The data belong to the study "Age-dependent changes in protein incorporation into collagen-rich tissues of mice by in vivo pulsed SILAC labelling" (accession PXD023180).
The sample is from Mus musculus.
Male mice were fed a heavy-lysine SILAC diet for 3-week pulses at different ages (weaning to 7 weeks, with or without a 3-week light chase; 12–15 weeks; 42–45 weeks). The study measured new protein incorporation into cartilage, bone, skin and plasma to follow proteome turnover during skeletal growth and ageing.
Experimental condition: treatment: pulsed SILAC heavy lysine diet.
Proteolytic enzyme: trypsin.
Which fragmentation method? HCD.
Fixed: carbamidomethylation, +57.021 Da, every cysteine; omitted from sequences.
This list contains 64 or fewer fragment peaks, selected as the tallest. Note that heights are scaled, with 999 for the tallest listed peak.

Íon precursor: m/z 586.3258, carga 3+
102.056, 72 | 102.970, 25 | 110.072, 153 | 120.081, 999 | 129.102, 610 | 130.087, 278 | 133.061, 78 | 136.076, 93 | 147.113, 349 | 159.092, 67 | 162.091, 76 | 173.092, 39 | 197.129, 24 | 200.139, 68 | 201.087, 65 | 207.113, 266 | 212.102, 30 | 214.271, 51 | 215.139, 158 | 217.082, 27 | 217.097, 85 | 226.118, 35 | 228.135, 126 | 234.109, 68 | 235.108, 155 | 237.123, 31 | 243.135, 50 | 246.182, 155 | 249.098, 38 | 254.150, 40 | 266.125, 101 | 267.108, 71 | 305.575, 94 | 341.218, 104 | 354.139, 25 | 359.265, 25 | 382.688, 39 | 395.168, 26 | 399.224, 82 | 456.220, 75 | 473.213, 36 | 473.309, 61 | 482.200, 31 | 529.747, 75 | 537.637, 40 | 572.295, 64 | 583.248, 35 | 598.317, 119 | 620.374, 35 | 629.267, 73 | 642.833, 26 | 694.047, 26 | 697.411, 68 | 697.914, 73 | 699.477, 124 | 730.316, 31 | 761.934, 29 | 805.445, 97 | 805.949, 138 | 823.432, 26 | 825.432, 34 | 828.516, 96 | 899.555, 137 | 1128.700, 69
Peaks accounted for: 147.113: y1 +K, 246.182: y2 +V, 359.265: y3 +L, 473.309: y4 +N, 699.477: y6 +IL, 828.516: y7 +E, 899.555: y8 +A, 1128.700: y10 +TK, 697.411: y12^2 +HQ, 761.934: y13^2 +E, 805.445: y14^2 +S, 235.108: b2 +FS, 629.267: b5 +EHQ, 730.316: b6 +T, 529.747: b9^2 +KAE, 642.833: b11^2 +IL, 129.102: y1-H2O, 130.087: y1-NH3, 620.374: y11-NH3^2, 217.097: b2-H2O, 456.220: b8-H2O^2, 207.113: a2, 173.092: AE-CO internal, 200.139: KA internal, 201.087: AE internal, 215.139: EI-CO internal, 217.082: SE internal, 228.135: LN internal, 243.135: EI internal, 249.098: EH-H2O internal, 266.125: HQ internal, 267.108: EH internal, 341.218: ILN internal, 354.139: SEH internal, 395.168: EHQ internal, 482.200: SEHQ internal, 102.056: Imm-E, 110.072: Imm-H, 120.081: Imm-F, 697.914: y12^2+i, 805.949: y14^2+i
Proposed sequence: FSEHQTKAEILNLVK 99%
Elemental formula: C79H129N21O24 | Mass error: +2.1 ppm | Backbone bonds with an ion: 12 of 14 | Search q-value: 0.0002 | Source protein: Collagen alpha-3(VI) chain (Col6a3, E9PWQ3) | Location: 889-903 | Order not fixed by the main ion series: H4-Q5